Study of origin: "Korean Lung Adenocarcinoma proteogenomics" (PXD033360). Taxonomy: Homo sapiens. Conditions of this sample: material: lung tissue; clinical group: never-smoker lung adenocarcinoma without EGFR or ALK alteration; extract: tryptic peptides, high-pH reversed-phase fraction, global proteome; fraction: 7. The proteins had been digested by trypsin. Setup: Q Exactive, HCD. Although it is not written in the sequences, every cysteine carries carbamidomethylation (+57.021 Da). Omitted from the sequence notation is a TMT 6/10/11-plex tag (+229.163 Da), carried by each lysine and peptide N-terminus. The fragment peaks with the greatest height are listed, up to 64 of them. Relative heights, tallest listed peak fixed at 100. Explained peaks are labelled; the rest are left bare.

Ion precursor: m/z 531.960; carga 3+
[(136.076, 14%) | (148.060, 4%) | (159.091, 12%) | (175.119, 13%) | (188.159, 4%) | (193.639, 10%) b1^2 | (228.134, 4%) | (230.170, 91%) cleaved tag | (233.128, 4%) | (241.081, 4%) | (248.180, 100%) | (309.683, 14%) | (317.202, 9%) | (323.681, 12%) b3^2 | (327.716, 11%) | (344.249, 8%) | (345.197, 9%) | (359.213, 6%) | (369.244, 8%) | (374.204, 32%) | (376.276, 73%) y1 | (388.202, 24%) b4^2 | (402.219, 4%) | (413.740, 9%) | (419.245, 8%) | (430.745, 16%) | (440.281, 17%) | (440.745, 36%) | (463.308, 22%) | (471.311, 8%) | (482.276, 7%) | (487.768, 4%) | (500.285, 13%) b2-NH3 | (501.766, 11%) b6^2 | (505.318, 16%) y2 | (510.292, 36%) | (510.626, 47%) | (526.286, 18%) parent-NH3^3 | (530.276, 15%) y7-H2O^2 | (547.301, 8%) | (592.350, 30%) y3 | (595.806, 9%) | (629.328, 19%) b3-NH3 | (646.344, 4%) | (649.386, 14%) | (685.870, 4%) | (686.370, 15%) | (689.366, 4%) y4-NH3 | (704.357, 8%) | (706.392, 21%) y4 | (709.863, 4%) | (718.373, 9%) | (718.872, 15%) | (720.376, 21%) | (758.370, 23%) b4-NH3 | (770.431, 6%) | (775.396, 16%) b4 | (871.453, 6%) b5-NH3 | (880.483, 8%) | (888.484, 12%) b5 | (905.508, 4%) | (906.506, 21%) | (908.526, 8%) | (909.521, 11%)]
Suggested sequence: RMEELNSEK, high, 99%
Chemical formula: C61[13C]8H118N16[15N]2O22S
Calculated mass: 1592.8598 Da
Intensity explained: 39%
Bonds covered: 7 of 8
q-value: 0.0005
From protein: Glycogen debranching enzyme (AGL, P35573)
Position in protein: 377-385
Precursor neutral mass: 1592.858 Da
Order not fixed by the main ion series: M2-E3